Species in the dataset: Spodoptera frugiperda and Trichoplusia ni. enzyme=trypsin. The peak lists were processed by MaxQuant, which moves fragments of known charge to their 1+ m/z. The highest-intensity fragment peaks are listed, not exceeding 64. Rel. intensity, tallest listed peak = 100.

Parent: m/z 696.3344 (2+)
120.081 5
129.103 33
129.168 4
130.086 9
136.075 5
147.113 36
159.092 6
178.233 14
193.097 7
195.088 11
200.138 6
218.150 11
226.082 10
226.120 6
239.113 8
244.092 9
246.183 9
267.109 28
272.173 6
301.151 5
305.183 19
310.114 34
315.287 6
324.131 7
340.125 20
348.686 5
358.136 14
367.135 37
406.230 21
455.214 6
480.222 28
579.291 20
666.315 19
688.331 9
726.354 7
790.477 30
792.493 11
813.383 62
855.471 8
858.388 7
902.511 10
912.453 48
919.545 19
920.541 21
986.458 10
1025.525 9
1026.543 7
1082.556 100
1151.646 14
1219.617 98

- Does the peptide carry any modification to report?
  Yes; carbamylation on the N-terminus.

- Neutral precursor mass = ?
  The neutral mass is 1390.654 Da, from (m/z − 1.00728) × 2.

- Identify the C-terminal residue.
  Lysine, K.

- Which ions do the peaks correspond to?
  147.11: y1
218.15: y2
305.18: y3
406.23: y4
666.32: y6
813.38: y7
912.45: y8
1025.53: y9
1082.56: y10
1219.62: y11
310.11: b2
367.14: b3
480.22: b4
579.29: b5
726.35: b6
129.10: y1-H2O
130.09: y1-NH3
195.09: internal HG
120.08: Imm-F

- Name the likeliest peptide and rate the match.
  (carb)-EHGLVFMETSAK [90%]

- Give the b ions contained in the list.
  b2, b3, b4, b5 and b6.